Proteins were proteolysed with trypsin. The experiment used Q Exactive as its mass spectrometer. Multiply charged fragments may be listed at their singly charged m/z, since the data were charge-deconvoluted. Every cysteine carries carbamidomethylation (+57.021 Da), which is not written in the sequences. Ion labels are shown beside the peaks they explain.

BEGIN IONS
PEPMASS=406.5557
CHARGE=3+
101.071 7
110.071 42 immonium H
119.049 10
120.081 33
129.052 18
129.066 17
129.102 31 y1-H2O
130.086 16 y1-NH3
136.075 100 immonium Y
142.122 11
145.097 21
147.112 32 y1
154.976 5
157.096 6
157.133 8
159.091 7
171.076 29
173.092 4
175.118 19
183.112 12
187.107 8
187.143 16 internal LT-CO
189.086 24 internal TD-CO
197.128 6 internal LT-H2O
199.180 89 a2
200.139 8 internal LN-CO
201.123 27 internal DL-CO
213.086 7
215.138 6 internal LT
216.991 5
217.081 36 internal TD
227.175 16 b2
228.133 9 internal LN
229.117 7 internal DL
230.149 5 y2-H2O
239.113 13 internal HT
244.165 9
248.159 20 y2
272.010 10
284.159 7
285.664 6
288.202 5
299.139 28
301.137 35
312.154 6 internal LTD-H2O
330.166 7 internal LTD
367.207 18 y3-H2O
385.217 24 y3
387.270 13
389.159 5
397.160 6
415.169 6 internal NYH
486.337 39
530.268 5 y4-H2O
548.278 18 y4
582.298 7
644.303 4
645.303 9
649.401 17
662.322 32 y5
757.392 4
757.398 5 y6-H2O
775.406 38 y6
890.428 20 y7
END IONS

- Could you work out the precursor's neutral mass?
  The value is 1216.645 Da, the product of (m/z − 1.00728) and 3.

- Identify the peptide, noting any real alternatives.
  LLTDLNYHTK
Chance of being right: 99%

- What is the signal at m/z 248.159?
  m/z 248.159 represents y2, namely the last 2 residues (TK), charge 1+.